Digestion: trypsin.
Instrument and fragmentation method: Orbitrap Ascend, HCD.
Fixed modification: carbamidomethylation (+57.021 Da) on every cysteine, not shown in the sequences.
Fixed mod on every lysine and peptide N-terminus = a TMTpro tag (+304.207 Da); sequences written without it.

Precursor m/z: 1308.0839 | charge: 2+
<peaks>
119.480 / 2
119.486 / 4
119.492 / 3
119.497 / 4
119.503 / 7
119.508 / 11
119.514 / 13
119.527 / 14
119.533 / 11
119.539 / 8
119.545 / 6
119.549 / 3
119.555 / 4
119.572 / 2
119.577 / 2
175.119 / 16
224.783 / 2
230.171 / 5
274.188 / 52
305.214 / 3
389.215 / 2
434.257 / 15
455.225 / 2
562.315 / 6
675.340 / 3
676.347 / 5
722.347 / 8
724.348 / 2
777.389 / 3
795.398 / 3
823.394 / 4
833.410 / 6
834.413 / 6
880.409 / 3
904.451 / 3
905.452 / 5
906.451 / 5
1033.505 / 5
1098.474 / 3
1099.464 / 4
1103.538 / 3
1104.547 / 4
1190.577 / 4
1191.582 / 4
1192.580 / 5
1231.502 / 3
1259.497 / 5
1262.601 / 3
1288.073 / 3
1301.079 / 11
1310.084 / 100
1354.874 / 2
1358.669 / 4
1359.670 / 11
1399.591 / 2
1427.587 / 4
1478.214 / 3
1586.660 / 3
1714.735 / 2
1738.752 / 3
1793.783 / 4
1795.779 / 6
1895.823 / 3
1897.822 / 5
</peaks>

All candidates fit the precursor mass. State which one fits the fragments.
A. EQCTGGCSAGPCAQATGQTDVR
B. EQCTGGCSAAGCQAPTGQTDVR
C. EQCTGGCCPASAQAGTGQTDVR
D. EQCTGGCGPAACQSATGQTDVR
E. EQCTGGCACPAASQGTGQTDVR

Choice C (EQCTGGCCPASAQAGTGQTDVR).

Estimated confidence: 0.99
Matched peaks:
y1	175.119
y2	274.188
tag ion	305.214
y3	389.215
b1	434.257
int(PASAQ)	455.225
b2	562.315
y6	675.340
b3	722.347
a4	795.398
b4	823.394
y8	833.410
b5	880.409
y9	904.451
y11	1103.538
y12	1190.577
y12 isotope	1191.582
y12 2nd isotope	1192.580
y14	1358.669